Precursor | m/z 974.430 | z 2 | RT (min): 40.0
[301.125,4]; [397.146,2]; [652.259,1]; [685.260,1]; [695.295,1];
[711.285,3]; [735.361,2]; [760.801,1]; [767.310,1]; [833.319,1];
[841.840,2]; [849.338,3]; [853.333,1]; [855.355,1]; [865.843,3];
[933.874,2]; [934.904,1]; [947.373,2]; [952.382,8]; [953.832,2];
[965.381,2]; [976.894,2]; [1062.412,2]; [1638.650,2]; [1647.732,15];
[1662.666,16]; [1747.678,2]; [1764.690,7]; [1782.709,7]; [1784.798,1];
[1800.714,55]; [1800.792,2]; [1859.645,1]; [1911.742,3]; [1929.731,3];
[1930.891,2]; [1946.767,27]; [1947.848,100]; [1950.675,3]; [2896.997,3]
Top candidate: YHPIDDEDDITESSVGR
Probability: 0.60
Observed mass: 1946.845 Da
Fragment ions: 735.36 is y7, 1647.73 is y15, 1784.80 is y16, 301.13 is b2, 1947.85 is precursor

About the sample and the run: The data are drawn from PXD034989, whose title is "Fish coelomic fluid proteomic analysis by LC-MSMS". The study characterises the proteome of rainbow trout coelomic fluid and looks for proteins that explain why salmonid eggs stay viable after ovulation. Coelomic fluid from three salmonid species was compared with ovarian fluid from non-salmonid fishes. Rainbow trout coelomic fluid was also fractionated by gel filtration and anion exchange, and the fractions that preserved egg viability were analysed. Protease: trypsin. Source instrument: timsTOF Pro.